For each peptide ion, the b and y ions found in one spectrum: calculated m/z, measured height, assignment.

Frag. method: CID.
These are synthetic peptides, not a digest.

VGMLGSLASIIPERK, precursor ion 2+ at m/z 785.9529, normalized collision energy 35
288.138	30 = b3
303.214	70 = y2
401.222	180 = b4
432.257	20 = y3
457.277	10 = y8++
458.243	30 = b5
513.819	50 = y9++
529.309	1000 = y4
545.275	30 = b6
557.335	30 = y10++
585.846	50 = y11++
642.393	530 = y5
658.359	60 = b7
707.908	80 = y13++
712.900	60 = b14++
729.396	70 = b8
736.419	80 = y14++
755.477	190 = y6
816.428	30 = b9
842.509	410 = y7
913.547	410 = y8
929.512	90 = b10
1026.631	130 = y9
1042.597	170 = b11
1113.663	120 = y10
1139.649	10 = b12
1170.684	240 = y11
1268.692	40 = b13
1283.768	40 = y12
1424.793	40 = b14

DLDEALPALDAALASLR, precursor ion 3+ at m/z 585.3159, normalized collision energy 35
175.119	21 = y1
229.118	128 = b2
280.182	11 = y5++
288.203	117 = y2
315.700	43 = y6++
344.145	85 = b3
375.235	53 = y3
408.732	11 = y8++
446.272	383 = y4
465.274	43 = y9++
473.188	106 = b4
544.225	170 = b5
549.319	340 = y11++
559.356	245 = y5
605.861	340 = y12++
630.393	117 = y6
641.380	255 = y13++
657.309	277 = b6
701.430	32 = y7
705.901	223 = y14++
754.362	479 = b7
763.415	1000 = y15++
816.457	43 = y8
819.957	11 = y16++
825.399	53 = b8
929.541	202 = y9
938.483	21 = b9
1053.510	32 = b10
1097.631	53 = y11
1124.547	21 = b11
1195.584	85 = b12

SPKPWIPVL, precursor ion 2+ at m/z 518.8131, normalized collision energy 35
231.170	10 = y2
313.187	20 = b3
328.223	660 = y3
403.732	470 = b7++
441.307	10 = y4
453.266	840 = b8++
475.297	10 = y8++
709.403	1000 = b6
724.439	20 = y6
905.524	80 = b8

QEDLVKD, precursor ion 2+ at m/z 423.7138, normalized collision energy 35
262.140	1000 = y2
357.195	118 = b6++
361.208	471 = y3
474.292	59 = y4
585.288	177 = b5
589.319	118 = y5

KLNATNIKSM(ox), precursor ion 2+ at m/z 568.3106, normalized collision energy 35
166.053	107 = y1
242.186	107 = b2
253.085	533 = y2
321.682	13 = b6++
356.229	67 = b3
381.180	347 = y3
427.266	107 = b4
442.272	53 = b8++
485.788	653 = b9++
494.264	187 = y4
504.263	93 = y9++
528.314	160 = b5
608.307	213 = y5
642.357	120 = b6
709.355	333 = y6
755.441	693 = b7
780.392	213 = y7
883.536	1000 = b8
894.435	586 = y8
970.568	360 = b9
1007.519	387 = y9

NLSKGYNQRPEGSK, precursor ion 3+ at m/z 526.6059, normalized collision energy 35
228.134	111 = b2
291.166	91 = y3
315.166	30 = b3
458.236	30 = y8++
500.283	20 = b5
517.262	51 = y5
539.767	51 = y9++
568.278	485 = y10++
632.326	212 = y11++
644.326	162 = b11++
672.836	20 = b12++
673.363	20 = y6
675.842	1000 = y12++
716.352	131 = b13++
732.384	51 = y13++
1135.549	10 = y10

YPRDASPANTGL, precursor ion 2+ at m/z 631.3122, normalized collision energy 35
189.123	20 = y2
261.123	10 = b2
290.171	170 = y3
404.214	70 = y4
417.224	30 = b3
429.709	30 = b8++
475.251	50 = y5
486.730	180 = b9++
501.254	10 = y10++
532.251	90 = b4
537.254	820 = b10++
549.781	110 = y11++
565.765	730 = b11++
572.304	950 = y6
603.289	190 = b5
659.336	140 = y7
690.321	1000 = b6
730.373	20 = y8
787.373	20 = b7
845.400	20 = y9
858.410	360 = b8
972.453	440 = b9
1001.501	40 = y10
1073.501	60 = b10
1130.522	20 = b11

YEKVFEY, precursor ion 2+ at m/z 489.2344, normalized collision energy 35
182.081	580 = y1
293.113	580 = b2
311.124	60 = y2
334.176	20 = b5++
398.697	210 = b6++
407.703	60 = y6++
421.208	60 = b3
458.192	130 = y3
520.277	140 = b4
557.261	40 = y4
667.345	270 = b5
685.356	850 = y5
796.388	1000 = b6
814.398	130 = y6